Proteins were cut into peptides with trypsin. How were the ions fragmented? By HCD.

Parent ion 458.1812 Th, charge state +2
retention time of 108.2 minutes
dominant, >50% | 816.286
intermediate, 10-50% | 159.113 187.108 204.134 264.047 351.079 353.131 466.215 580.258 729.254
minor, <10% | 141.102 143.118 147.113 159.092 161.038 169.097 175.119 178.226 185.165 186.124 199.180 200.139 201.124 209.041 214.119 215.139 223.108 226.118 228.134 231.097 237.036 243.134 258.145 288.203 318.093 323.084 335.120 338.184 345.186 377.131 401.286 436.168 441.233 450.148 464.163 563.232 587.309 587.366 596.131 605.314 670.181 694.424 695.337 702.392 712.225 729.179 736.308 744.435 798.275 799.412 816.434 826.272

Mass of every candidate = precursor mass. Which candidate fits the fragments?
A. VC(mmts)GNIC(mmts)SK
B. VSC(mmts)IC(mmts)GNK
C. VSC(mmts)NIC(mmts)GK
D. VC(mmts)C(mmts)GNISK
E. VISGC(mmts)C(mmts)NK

The answer is C, VSC(mmts)NIC(mmts)GK.

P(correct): 0.99
Fragment annotation:
816.286  y7
729.254  y6
353.131  y3
159.113  a2
187.108  b2
351.079  SC(mmts)N internal
580.258  y5
204.134  y2
466.215  y4
264.047  C(mmts)N internal
464.163  SC(mmts)NI internal
377.131  C(mmts)NI internal
147.113  y1
798.275  y7-H2O
169.097  b2-H2O
563.232  b5
186.124  y2-H2O
228.134  NI internal
200.139  NI-CO internal
209.041  SC(mmts)-CO internal
237.036  SC(mmts) internal
450.148  b4
318.093  b3-H2O
335.120  y3-H2O
712.225  b6